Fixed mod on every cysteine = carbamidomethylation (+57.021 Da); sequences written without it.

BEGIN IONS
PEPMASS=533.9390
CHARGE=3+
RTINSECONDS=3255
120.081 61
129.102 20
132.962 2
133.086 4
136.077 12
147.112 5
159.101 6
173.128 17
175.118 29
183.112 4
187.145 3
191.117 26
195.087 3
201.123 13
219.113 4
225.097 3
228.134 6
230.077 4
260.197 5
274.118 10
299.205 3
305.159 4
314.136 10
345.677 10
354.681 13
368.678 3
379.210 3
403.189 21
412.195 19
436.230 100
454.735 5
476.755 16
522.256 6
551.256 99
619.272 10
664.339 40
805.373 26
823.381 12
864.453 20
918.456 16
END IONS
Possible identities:
  AFGHHSVSLLDGGFR, probability 99%
Modified residues: none
Molecular formula: C72H106N22O20
Precursor mass error: -0.1 ppm
Intensity explained: 80%
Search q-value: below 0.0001
Precursor neutral mass: 1598.795 Da
Residues whose order the peaks leave open: A1-F2, G3-V7, G13-F14
Fragment matches: 436.230 (y4), 551.256 (y5), 120.081 (Imm-F), 664.339 (y6), 175.118 (y1), 191.117 (a2), 805.373 (b8-H2O), 403.189 (b8-H2O++), 864.453 (y8), 412.195 (b8++), 173.128 (internal-SL-CO), 918.456 (b9-H2O), 201.123 (internal-SL), 823.381 (b8), 619.272 (b6-H2O), 219.113 (b2), 183.112 (internal-SL-H2O), 230.077 (internal-DGG), 305.159 (y2-NH3), 379.210 (y3), 368.678 (b7++), 225.097 (internal-HS), 195.087 (internal-GH)

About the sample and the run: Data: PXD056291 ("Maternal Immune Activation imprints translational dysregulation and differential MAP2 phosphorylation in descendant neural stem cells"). Sample source (organism): Mus musculus. Experimental condition: material: neural stem cell line from fetal forebrain. The enzyme used for digestion was trypsin. Run on Q Exactive.